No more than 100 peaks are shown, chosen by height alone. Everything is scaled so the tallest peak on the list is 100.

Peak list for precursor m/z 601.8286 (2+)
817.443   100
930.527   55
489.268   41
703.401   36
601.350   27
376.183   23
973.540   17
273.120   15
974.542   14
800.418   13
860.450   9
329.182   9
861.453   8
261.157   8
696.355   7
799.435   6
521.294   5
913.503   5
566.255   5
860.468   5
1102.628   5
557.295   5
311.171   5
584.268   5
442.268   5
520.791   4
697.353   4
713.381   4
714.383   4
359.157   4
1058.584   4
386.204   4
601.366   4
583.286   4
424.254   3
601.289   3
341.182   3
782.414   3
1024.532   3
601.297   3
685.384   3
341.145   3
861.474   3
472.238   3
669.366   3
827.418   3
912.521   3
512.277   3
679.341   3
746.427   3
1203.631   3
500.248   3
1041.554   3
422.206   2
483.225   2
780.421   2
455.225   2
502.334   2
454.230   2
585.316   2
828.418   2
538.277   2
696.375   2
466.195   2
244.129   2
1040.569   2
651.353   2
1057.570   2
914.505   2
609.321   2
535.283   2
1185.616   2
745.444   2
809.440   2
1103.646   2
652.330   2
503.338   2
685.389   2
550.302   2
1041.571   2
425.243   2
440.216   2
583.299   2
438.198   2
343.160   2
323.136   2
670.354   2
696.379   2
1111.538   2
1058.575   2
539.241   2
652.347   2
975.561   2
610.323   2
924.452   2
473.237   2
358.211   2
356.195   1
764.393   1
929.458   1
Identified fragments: 244.129 y(2)-NH3, 261.157 y(2), 273.120 b(3), 311.171 INT-H2O internal, 329.182 INT internal, 343.160 IDN internal, 356.195 QIN internal, 358.211 a(4), 359.157 y(3)-NH3, 376.183 y(3), 386.204 b(4), 442.268 INTI internal, 472.238 y(4)-NH3, 483.225 b(5)-NH3, 489.268 y(4), 500.248 b(5), 520.791 y(9)-H2O(2+), 521.294 y(9)-H2O(2+) isotope, 583.286 b(6)-H2O, 584.268 b(6)-NH3, 685.389 y(6)-H2O, 696.375 b(7)-H2O, 703.401 y(6), 799.435 y(7)-H2O, 800.418 y(7)-NH3, 817.443 y(7), 912.521 y(8)-H2O, 913.503 y(8)-NH3, 914.505 y(8)-NH3 isotope, 930.527 y(8), 1040.569 y(9)-H2O, 1041.554 y(9)-NH3, 1041.571 y(9)-H2O isotope, 1058.584 y(9)
Interpretation: SGQINTIIDNK
Match confidence: 0.99
Calculated monoisotopic mass: 1201.6303 Da | Explained intensity: 62% | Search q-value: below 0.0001 | Measured neutral mass: 1201.643 Da

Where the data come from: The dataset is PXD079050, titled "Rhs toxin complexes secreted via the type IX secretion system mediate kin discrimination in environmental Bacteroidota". This one is from Chryseobacterium nematophagum. The sample: material: culture supernatant (secreted proteins); genotype: wild type; time: overnight culture; extract: TCA precipitation. The digestion used trypsin. Spectrometer: timsTOF HT.